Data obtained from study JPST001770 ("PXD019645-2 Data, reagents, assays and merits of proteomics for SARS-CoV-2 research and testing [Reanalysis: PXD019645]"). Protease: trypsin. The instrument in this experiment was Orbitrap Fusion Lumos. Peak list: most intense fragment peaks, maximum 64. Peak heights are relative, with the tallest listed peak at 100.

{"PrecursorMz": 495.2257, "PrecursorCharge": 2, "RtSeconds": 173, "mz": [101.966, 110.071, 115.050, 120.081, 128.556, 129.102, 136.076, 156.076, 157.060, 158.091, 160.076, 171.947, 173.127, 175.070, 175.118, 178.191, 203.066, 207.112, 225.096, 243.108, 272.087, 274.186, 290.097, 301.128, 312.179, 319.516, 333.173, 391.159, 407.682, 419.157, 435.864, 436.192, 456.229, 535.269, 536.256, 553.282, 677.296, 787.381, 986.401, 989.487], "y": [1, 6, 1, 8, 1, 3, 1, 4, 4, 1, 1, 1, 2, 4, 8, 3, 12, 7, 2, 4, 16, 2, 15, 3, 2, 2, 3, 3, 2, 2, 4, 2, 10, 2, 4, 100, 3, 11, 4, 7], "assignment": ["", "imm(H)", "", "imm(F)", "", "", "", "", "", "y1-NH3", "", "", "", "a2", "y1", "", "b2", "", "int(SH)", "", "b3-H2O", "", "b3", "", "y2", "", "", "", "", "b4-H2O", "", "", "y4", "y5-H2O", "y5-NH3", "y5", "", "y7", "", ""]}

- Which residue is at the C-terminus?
  R, that is, arginine.

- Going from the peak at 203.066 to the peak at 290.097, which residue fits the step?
  The spacing comes out at 87.031. That corresponds to serine (S), residue mass 87.032.

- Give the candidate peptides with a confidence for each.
  SDSFPGSHR
Posterior probability: 0.99

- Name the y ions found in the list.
  y1, y2, y4, y5 and y7.

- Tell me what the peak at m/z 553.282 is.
  The m/z 553.282 peak is y5, meaning the last 5 residues (PGSHR), charge 1+.

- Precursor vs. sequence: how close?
  Taking 495.2254 as the calculated m/z, the error equals +0.6 ppm.

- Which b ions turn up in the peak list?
  b2 and b3.